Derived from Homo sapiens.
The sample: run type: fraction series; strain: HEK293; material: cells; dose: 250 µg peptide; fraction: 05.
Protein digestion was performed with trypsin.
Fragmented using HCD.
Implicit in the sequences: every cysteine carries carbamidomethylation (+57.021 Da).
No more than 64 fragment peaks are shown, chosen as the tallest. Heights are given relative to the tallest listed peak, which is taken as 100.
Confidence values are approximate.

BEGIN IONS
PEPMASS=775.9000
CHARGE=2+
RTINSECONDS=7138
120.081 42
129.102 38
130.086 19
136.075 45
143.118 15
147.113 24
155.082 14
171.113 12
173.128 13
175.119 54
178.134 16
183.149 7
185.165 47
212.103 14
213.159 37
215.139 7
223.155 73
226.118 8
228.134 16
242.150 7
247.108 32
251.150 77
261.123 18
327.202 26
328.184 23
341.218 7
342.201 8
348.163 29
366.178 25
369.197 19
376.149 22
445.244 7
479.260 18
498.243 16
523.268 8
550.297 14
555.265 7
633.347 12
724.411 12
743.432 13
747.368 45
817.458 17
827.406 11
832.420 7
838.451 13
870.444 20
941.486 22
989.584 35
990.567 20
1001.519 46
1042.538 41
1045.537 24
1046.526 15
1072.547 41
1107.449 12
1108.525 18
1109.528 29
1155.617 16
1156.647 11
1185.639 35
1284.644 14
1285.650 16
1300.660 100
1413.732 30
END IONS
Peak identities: y1 = 175.12, y3 = 369.20, y4 = 498.24, y6 = 724.41, y7 = 838.45, y8 = 1001.52, y9 = 1072.55, y10 = 1185.64, y11 = 1300.66, y12 = 1413.73, b2 = 251.15, b3 = 366.18, b4 = 479.26, b5 = 550.30, b7 = 827.41, b3-H2O = 348.16, a2 = 223.16, int. NL = 228.13, int. NLL = 341.22, int. LDL = 342.20, imm. Y = 136.08
Leading candidate: HLDLAYNLLEGHR
Certainty: 0.90
Formula: C69H107N21O20; Cleavages seen: 10 of 12; Protein: Serine/threonine-protein kinase 11-interacting protein (STK11IP, Q8N1F8); Protein positions: 258-270; Taxon: Homo sapiens; Precursor neutral mass: 1549.785 Da; Stretches of unproven order: G11-H12